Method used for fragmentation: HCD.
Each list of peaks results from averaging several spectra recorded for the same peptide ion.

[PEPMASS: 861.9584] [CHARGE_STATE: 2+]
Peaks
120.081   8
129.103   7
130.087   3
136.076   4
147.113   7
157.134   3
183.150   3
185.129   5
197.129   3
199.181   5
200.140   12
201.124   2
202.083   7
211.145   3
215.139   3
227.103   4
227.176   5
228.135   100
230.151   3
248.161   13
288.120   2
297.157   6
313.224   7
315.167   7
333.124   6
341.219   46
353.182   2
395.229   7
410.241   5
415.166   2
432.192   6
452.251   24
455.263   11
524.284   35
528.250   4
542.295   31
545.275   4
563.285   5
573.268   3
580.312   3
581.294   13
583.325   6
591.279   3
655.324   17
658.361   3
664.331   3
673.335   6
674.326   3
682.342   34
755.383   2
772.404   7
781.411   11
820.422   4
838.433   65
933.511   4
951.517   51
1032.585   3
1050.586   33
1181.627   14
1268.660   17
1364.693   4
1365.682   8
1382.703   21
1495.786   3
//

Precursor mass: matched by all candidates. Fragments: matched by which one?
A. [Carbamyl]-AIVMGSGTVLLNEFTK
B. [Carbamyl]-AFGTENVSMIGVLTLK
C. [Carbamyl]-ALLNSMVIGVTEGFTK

C ([Carbamyl]-ALLNSMVIGVTEGFTK). How many b and y ions match? 6 for A, 1 for B and 20 for C.

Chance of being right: 99%
Fragment assignments: y1 147.113, y2 248.161, y3 395.229, y4 452.251, y5 581.294, y6 682.342, y7 781.411, y8 838.433, y9 951.517, y10 1050.586, y11 1181.627, y12 1268.660, y13 1382.703, y14 1495.786, b2 228.135, b3 341.219, b4 455.263, b5 542.295, b6 673.335, b7 772.404, y1-H2O 129.103, y1-NH3 130.087, y2-H2O 230.151, y5-H2O 563.285, y6-H2O 664.331, y8-H2O 820.422, y9-H2O 933.511, y13-H2O 1364.693, y13-NH3 1365.682, b5-H2O 524.284, b6-H2O 655.324, b7-NH3 755.383, a2 200.140, a3 313.224, int(LL-CO) 199.181, int(VT) 201.124, int(NS) 202.083, int(LL) 227.176, int(TEG) 288.120, int(LNS-H2O) 297.157, int(LNS) 315.167, int(NSM) 333.124, int(NSMV) 432.192, immonium F 120.081